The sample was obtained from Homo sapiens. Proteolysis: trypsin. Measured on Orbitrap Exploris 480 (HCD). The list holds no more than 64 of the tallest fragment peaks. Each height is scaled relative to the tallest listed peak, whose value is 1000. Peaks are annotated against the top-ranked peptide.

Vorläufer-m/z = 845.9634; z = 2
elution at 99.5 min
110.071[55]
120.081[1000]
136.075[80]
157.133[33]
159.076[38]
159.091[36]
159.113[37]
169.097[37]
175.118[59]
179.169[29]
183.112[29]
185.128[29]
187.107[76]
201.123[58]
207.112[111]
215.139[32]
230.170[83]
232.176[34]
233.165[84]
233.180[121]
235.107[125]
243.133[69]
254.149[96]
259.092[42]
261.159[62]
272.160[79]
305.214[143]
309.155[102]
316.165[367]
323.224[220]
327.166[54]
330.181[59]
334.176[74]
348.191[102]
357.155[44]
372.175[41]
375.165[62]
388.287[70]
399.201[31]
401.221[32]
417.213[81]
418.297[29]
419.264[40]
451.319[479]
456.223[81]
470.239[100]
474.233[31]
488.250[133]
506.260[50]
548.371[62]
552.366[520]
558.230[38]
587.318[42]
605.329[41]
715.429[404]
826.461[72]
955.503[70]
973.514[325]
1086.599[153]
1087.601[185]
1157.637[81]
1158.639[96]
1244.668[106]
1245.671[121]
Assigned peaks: y1 +K(tmtpro) at 451.319, y2 +T at 552.366, y3 +Y at 715.429, y5 +EE at 973.514, y6 +L at 1086.599, y7 +A at 1157.637, y8 +S at 1244.668, b2 +VS at 187.107, b3 +F at 334.176, b6 +LSA at 605.329, y4-H2O at 826.461, y5-H2O at 955.503, b2-H2O at 169.097, b3-H2O at 316.165, b6-H2O at 587.318, a2 at 159.113, internal-AL-CO at 157.133, internal-SA at 159.076, internal-LS-H2O at 183.112, internal-AL at 185.128, internal-LS at 201.123, internal-SF-CO at 207.112, internal-LE-CO at 215.139, internal-FL-CO at 233.165, internal-SF at 235.107, internal-LE at 243.133, internal-LSA-H2O at 254.149, internal-EE at 259.092, internal-FL at 261.159, internal-LSA at 272.160, internal-SFL-H2O at 330.181, internal-SFL at 348.191, internal-LEE at 372.175, imm(F) at 120.081, imm(Y) at 136.075, whole tag at 305.214, y6 iso1 at 1087.601, y7 iso1 at 1158.639, y8 iso1 at 1245.671
Likeliest peptide: VSFLSALEEYTK(tmtpro) (0.99)
PTMs: a TMTpro tag on K12 | Elemental formula: C72[13C]7H124N14[15N]2O24 | Theoretical neutral mass: 1689.9150 Da | Precursor mass error: -1.6 ppm | Share of listed intensity explained: 77% | Protein match: Apolipoprotein A-I (APOA1, P02647) | Residues: 251-262 | Species: Homo sapiens | Residues whose order the peaks leave open: V1-S2